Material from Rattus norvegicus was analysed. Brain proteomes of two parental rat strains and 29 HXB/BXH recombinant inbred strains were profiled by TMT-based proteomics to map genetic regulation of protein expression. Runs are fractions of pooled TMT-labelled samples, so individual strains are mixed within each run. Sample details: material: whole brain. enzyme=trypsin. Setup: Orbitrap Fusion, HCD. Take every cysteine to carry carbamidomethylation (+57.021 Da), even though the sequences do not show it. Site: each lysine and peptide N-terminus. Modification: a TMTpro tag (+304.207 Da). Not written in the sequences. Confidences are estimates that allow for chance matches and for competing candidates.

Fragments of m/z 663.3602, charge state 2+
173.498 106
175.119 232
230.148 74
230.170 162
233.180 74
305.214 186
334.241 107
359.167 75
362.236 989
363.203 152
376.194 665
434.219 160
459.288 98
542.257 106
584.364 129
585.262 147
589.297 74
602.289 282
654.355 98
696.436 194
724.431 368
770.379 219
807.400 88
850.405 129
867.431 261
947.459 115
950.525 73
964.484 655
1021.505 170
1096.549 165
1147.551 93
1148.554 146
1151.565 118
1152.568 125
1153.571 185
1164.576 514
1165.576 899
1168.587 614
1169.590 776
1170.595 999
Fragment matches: 175.119 is y1, 305.214 is tag ion, 334.241 is a1, 359.167 is y4-NH3, 362.236 is b1, 363.203 is internal-PPPA, 376.194 is y4, 434.219 is y9++, 459.288 is b2, 585.262 is y6-NH3, 589.297 is internal-PPPAPE, 602.289 is y6, 654.355 is prec-H2O++, 696.436 is a5, 724.431 is b5, 770.379 is y8, 850.405 is y9-NH3, 867.431 is y9, 947.459 is y10-NH3, 950.525 is b7, 964.484 is y10
Interpretation: GPPPAPEGGSR, firm, 99%
Modifications: only the fixed ones; Molecular formula: C51[13C]7H93N15[15N]2O18; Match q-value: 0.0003